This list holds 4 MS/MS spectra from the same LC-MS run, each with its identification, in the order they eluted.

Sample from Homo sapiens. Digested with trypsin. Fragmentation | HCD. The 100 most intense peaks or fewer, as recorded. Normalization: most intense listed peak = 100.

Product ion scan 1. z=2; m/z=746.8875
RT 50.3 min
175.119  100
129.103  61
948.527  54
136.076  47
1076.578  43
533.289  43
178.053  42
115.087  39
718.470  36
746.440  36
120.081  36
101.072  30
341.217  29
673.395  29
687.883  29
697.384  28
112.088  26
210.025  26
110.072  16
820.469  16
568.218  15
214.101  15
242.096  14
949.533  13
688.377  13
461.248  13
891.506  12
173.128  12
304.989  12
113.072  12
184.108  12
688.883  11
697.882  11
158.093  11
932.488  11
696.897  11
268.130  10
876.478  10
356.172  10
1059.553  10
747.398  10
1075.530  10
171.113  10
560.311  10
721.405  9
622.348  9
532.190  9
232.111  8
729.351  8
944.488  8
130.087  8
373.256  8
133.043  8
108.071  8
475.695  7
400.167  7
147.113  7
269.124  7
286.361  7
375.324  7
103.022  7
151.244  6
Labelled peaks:
| m/z | ion |
|---|---|
| 175.119 | y1 |
| 461.248 | y4 |
| 560.311 | y5 |
| 673.395 | y6 |
| 820.469 | y7 |
| 891.506 | y8 |
| 948.527 | y9 |
| 1076.578 | y10 |
| 158.093 | y1-NH3 |
| 1059.553 | y10-NH3 |
| 400.167 | b3-NH3 |
| 101.072 | imm(Q) |
| 112.088 | imm(R-NH3) |
| 120.081 | imm(F) |
| 949.533 | y9 iso1 |
Suggested sequence: Q(+0.98)MRQGAFLVNTAR
Certainty: probable, 85%
Could also be: QMRQ(+0.98)GAFLVNTAR, outside chance, 10%
The fragments leave the site open.
Monoisotopic mass: 1491.7616 Da | Stretches of unproven order: Q1-R3, N10-A12

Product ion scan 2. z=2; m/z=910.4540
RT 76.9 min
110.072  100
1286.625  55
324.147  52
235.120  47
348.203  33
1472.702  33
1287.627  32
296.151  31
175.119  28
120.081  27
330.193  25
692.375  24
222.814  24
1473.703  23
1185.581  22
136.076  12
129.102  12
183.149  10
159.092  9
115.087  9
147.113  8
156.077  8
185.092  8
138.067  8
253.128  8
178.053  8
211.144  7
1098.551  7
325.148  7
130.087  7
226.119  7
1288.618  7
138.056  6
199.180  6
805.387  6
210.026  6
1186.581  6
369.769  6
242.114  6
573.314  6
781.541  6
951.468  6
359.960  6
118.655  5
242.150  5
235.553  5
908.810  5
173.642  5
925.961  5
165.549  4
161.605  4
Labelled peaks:
| m/z | ion |
|---|---|
| 175.119 | y1 |
| 692.375 | y6 |
| 951.468 | y8 |
| 1098.551 | y9 |
| 1185.581 | y10 |
| 1286.625 | y11 |
| 1472.702 | y12 |
| 805.387 | y13^2 |
| 211.144 | b2 |
| 348.203 | b3 |
| 330.193 | b3-H2O |
| 183.149 | a2 |
| 235.120 | internal PH |
| 296.151 | internal HW-CO |
| 324.147 | internal HW |
| 110.072 | imm(H) |
| 120.081 | imm(F) |
| 136.076 | imm(Y) |
| 159.092 | imm(W) |
| 325.148 | internal HW iso1 |
| 1186.581 | y10 iso1 |
| 1287.627 | y11 iso1 |
| 1473.703 | y12 iso1 |
Suggested sequence: LPHWTSFC(+57.02)VPYSAVR
Certainty: secure, 99%
Monoisotopic mass: 1818.8876 Da | Stretches of unproven order: L1-P2, C8-V9, P10-V14

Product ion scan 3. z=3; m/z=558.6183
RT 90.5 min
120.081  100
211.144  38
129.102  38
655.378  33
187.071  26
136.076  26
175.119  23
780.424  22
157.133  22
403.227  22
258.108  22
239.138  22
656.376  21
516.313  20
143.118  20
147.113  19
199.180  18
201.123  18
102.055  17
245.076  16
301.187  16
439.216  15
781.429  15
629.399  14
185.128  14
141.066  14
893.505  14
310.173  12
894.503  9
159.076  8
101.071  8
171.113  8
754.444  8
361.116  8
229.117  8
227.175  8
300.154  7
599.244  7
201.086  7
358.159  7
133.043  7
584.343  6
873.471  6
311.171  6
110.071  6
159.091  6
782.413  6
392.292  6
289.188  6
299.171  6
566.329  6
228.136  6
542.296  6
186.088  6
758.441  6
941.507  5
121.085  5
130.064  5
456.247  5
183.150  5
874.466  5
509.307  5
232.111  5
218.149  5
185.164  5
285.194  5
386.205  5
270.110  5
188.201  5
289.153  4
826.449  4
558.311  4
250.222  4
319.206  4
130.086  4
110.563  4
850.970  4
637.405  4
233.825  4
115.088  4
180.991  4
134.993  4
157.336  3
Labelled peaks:
| m/z | ion |
|---|---|
| 147.113 | y1 |
| 218.149 | y2 |
| 289.188 | y3 |
| 403.227 | y4 |
| 516.313 | y5 |
| 629.399 | y6 |
| 758.441 | y7 |
| 873.471 | y8 |
| 129.102 | y1-H2O |
| 130.086 | y1-NH3 |
| 201.123 | y2-NH3 |
| 386.205 | y4-NH3 |
| 239.138 | b2-H2O |
| 310.173 | b3-H2O |
| 439.216 | b4-H2O |
| 599.244 | b5-H2O |
| 102.055 | imm(E) |
| 133.043 | imm(C(cam)) |
| 874.466 | y8 iso1 |
Suggested sequence: (+42.01)-TIAEC(+57.02)LADELINAAK
Certainty: secure, 99%
Monoisotopic mass: 1672.8342 Da | Stretches of unproven order: T1-A7

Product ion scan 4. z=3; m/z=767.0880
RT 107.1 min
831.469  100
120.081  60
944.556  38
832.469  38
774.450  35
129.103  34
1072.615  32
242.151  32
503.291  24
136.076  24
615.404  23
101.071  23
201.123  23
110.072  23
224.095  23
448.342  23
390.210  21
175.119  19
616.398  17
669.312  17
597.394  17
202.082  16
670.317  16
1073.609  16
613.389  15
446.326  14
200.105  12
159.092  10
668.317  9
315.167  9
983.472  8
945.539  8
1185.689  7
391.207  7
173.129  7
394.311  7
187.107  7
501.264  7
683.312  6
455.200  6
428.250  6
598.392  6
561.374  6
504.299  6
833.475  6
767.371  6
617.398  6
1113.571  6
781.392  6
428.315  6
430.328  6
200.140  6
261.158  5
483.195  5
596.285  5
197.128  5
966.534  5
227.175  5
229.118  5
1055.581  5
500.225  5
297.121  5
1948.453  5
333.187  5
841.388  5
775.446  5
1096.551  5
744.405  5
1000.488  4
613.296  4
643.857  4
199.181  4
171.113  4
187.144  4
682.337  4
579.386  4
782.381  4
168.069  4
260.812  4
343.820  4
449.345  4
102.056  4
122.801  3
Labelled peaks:
| m/z | ion |
|---|---|
| 175.119 | y1 |
| 333.187 | y3 |
| 390.210 | y4 |
| 503.291 | y5 |
| 774.450 | y8 |
| 831.469 | y9 |
| 944.556 | y10 |
| 1072.615 | y11 |
| 1185.689 | y12 |
| 200.105 | b2 |
| 500.225 | b4 |
| 1000.488 | b9 |
| 1113.571 | b10 |
| 1055.581 | y11-NH3 |
| 297.121 | b3-NH3 |
| 483.195 | b4-NH3 |
| 596.285 | b5-NH3 |
| 682.337 | b6-H2O |
| 683.312 | b6-NH3 |
| 781.392 | b7-H2O |
| 782.381 | b7-NH3 |
| 983.472 | b9-NH3 |
| 1096.551 | b10-NH3 |
| 101.071 | a1 |
| 171.113 | internal LG |
| 173.129 | internal LS-CO |
| 187.107 | internal SV |
| 199.181 | internal II-CO |
| 201.123 | internal LS |
| 202.082 | internal SN |
| 227.175 | internal II |
| 242.151 | internal IQ |
| 315.167 | internal SNI |
| 428.250 | internal SNII |
| 159.092 | imm(W) |
| 504.299 | y5 iso1 |
| 832.469 | y9 iso1 |
| 833.475 | y9 iso2 |
Suggested sequence: QANWLSVSNIIQLGGTIIGSAR with an M+1 precursor
Certainty: probable, 90%
Monoisotopic mass: 2297.2492 Da | Stretches of unproven order: Q1-A2, N3-W4, L5-N9, G15-I17, S20-A21